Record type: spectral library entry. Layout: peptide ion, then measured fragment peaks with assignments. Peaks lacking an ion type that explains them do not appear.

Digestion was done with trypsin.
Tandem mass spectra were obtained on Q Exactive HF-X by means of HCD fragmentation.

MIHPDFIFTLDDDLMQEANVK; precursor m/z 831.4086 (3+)
101.073	90	imm Q
104.054	209	imm M
110.073	135	imm H
120.083	877	imm F
129.104	239	y1-H2O
130.088	213	y1-NH3
147.115	457	y1
186.090	77	int AN
187.146	221	int TL-CO
197.131	135	int TL-H2O
201.127	128	int LD-CO
215.142	230	int TL
217.140	98	a2
221.131	54	int FT-CO
229.121	148	int LD
231.064	74	int DD
231.116	155	int FT-H2O
245.135	54	b2
246.184	209	y2
249.127	105	int FT
258.112	83	int QE
260.109	110	int MQ
329.151	55	int QEA
330.172	146	int TLD
343.202	70	y3-NH3
344.149	138	int LDD
346.094	204	int DDD
360.161	85	int PDF
360.229	453	y3
373.196	113	int LMQ
382.195	409	b3
410.210	65	y7^2
431.267	474	y4
459.175	228	int LDDD
477.240	92	int FTLD
542.776	244	b9-H2O^2
551.780	137	b9^2
560.311	510	y5
594.278	81	b5
599.317	64	b10-H2O^2
670.361	91	y6-H2O
671.348	296	y6-NH3
688.372	700	y6
713.352	65	a6
741.346	318	b6
771.857	110	b13-H2O^2
780.871	65	b13^2
802.388	100	y7-NH3
819.413	999	y7
826.437	127	a7
854.434	739	b7
932.500	240	y8
973.505	65	a8
1001.501	529	b8
1047.529	197	y9
1084.544	447	b9-H2O
1102.554	288	b9
1162.554	250	y10
1215.635	60	b10
1277.582	440	y11
1390.667	109	y12
1560.723	191	b13
Reliability: firm

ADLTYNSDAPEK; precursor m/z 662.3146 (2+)
129.104	144	y1-H2O
130.088	55	y1-NH3
136.077	152	imm Y
147.114	170	y1
159.078	127	a2
187.074	268	b2
187.147	175	int LT-CO
197.131	64	int LT-H2O
201.126	105	int DL-CO
215.142	243	int LT
227.105	140	int PE
229.122	28	int DL
237.126	142	int TY-CO
247.110	42	int TY-H2O
258.148	53	y2-H2O
265.121	80	int TY
272.163	55	a3
276.159	58	y2
278.116	35	int YN
282.147	31	b3-H2O
300.159	295	b3
312.159	126	int DLT-H2O
330.171	96	int DLT
355.201	163	y3-H2O
356.186	62	y3-NH3
373.213	974	y3
383.198	309	b4-H2O
401.207	287	b4
444.251	408	y4
462.213	41	y8^2
546.261	57	b5-H2O
559.280	107	y5
564.270	29	b5
617.789	45	y11-H2O^2
646.311	325	y6
653.309	56	p-H2O^2
653.811	58	p-H2O^2 iso1
743.330	58	y7-NH3
760.358	699	y7
905.408	37	y8-H2O
906.399	77	y8-NH3
923.422	999	y8
1006.452	57	y9-H2O
1024.470	755	y9
1137.562	98	y10
Reliability: firm

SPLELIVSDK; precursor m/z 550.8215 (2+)
129.104	306	y1-H2O
130.088	170	y1-NH3
147.115	327	y1
157.099	905	a2
169.099	130	int VS-H2O
183.151	305	int PL-CO
185.094	749	b2
185.167	125	int IV-CO
187.110	49	int VS
211.146	209	int PL
213.163	77	int IV
215.141	149	int LE-CO
227.178	56	int LI
243.137	207	int LE
262.143	172	y2
280.169	200	b3-H2O
298.180	300	b3
340.192	182	int PLE
349.176	541	y3
356.222	163	int LEL
399.231	54	a4
427.223	330	b4
448.246	522	y4
453.277	78	int PLEL
455.290	62	int ELIV
469.305	61	int LELI
498.297	90	y9-H2O^2
507.303	808	y9^2
512.310	53	a5
522.296	47	b5-H2O
540.309	190	b5
541.818	121	p-H2O^2
561.332	414	y5
566.360	48	int PLELI
653.393	77	b6
674.417	697	y6
785.445	102	y7-H2O
803.460	999	y7
916.546	807	y8
Reliability: firm